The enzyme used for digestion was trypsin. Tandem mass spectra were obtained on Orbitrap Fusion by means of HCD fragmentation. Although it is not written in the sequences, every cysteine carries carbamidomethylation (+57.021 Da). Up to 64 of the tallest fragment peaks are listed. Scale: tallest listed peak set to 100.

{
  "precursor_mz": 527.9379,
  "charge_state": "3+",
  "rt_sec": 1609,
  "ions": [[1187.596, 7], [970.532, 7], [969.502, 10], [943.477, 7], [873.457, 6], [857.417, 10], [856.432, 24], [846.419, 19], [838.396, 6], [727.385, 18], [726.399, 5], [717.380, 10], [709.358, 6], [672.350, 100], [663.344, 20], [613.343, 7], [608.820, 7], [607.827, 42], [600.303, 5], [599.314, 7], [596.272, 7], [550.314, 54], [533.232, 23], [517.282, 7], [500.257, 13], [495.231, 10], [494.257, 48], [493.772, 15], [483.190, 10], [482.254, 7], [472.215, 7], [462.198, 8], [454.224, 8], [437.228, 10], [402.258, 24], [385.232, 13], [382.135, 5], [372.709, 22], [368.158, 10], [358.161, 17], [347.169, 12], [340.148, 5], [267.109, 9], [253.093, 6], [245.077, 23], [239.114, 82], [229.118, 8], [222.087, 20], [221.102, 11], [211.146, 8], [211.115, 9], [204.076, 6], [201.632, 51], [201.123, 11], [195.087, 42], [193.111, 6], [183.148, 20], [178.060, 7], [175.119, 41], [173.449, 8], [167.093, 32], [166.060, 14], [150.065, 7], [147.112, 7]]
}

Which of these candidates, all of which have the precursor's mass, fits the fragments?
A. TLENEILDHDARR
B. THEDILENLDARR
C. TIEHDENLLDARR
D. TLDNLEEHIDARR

B, THEDILENLDARR. Count the b and y ions that match: 4 for A, 17 for B, 6 for C and 4 for D.

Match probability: 0.99
Labelled peaks: 175.119 (y1) | 201.123 (int. DI-28) | 201.632 (y3^2) | 211.115 (a2) | 221.102 (b2-18) | 229.118 (int. DI) | 239.114 (b2) | 245.077 (int. ED) | 267.109 (int. HE) | 340.148 (int. EDI-18) | 358.161 (int. EDI) | 368.158 (b3) | 372.709 (y6^2) | 382.135 (int. HED) | 385.232 (y3-17) | 402.258 (y3) | 437.228 (y7^2) | 483.190 (b4) | 493.772 (y8^2) | 494.257 (y12^3) | 500.257 (y4-17) | 517.282 (y4) | 550.314 (y9^2) | 596.272 (b5) | 599.314 (y10-17^2) | 607.827 (y10^2) | 613.343 (y5-17) | 663.344 (y11-18^2) | 672.350 (y11^2) | 709.358 (b6) | 726.399 (y6-18) | 727.385 (y6-17) | 838.396 (b7) | 856.432 (y7-17) | 873.457 (y7) | 969.502 (y8-17)